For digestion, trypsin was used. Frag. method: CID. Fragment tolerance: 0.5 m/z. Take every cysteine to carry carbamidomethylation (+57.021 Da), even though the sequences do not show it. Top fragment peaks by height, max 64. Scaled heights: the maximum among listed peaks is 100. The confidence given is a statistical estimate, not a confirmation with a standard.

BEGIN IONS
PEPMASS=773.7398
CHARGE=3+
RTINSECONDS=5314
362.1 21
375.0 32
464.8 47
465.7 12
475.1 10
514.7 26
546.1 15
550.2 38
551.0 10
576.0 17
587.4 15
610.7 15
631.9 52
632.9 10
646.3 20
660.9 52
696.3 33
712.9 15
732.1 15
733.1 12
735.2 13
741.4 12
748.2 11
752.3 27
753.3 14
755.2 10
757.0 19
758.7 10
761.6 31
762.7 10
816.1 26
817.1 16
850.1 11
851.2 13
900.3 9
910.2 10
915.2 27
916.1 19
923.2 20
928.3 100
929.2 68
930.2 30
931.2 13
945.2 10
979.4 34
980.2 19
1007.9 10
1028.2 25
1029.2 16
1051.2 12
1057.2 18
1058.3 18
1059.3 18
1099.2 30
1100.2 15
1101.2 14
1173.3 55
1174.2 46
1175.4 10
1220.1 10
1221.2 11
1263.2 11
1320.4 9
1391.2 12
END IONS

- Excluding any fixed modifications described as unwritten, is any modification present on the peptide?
  No, nothing to report.

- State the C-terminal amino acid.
  Lysine, written K.

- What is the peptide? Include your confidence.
  - ISDWTNVVLAYEPVWAIGTGK, secure

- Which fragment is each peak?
  y4: 362.1
y9(2+): 464.8
y5: 475.1
y6: 546.1
b10(2+): 550.2
y11(2+): 610.7
b11(2+): 631.9
y12(2+): 646.3
b12(2+): 696.3
y7: 732.1
y14(2+): 752.3
b7: 816.1
b7 isotope: 817.1
y9-H2O: 910.2
b8: 915.2
b8 isotope: 916.1
b16(2+): 923.2
y9: 928.3
y9 isotope: 929.2
b17(2+): 979.4
b18(2+): 1007.9
b9: 1028.2
b9 isotope: 1029.2
y10: 1057.2
b10: 1099.2
b10 isotope: 1100.2

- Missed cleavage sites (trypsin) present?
  None were missed.